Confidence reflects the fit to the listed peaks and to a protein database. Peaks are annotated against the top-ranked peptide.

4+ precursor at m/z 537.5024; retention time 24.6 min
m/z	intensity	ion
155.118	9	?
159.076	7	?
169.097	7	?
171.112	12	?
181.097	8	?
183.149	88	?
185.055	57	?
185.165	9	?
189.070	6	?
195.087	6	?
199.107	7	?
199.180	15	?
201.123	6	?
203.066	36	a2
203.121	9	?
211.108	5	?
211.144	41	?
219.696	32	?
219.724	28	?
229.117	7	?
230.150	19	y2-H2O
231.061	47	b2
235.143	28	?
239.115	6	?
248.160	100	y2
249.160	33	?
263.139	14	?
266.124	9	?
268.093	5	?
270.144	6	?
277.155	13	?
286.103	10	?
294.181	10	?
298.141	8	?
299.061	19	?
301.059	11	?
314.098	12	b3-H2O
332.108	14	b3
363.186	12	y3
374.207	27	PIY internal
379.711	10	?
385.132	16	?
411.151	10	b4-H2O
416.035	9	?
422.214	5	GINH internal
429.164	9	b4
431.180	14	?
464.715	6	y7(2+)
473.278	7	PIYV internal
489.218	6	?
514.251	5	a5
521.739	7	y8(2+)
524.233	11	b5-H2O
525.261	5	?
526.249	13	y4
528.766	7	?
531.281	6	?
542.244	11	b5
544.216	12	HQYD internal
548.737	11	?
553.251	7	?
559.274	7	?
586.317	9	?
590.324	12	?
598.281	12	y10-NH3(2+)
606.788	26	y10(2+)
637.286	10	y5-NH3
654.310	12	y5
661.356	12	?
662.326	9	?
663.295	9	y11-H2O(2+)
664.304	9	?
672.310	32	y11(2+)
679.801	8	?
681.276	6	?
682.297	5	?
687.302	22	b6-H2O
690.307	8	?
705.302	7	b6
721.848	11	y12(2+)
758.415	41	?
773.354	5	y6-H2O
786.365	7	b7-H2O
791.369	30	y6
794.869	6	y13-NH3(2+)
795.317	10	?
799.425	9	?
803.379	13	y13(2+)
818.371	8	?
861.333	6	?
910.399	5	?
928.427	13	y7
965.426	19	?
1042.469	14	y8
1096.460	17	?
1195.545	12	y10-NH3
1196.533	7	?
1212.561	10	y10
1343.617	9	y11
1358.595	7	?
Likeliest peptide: DDTPIYVMGINHHQYDTK
Certainty: 99%
Modified residues: none
Formula: C94H139N25O31S
Theoretical neutral mass: 2145.9790 Da
Mass error: +0.7 ppm
Matched intensity: 43%
Bond coverage: 14 of 17
Protein's organism: Plasmodium falciparum
Neutral mass: 2145.980 Da

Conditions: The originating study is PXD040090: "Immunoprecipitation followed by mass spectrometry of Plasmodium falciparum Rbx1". The biological source of the sample is Plasmodium falciparum 3D7. Experimental condition: treatment: Myc-Trap immunoprecipitation; extract: anti-Myc immunoprecipitate eluate. The digest was prepared with trypsin. These are HCD spectra acquired on Q Exactive HF.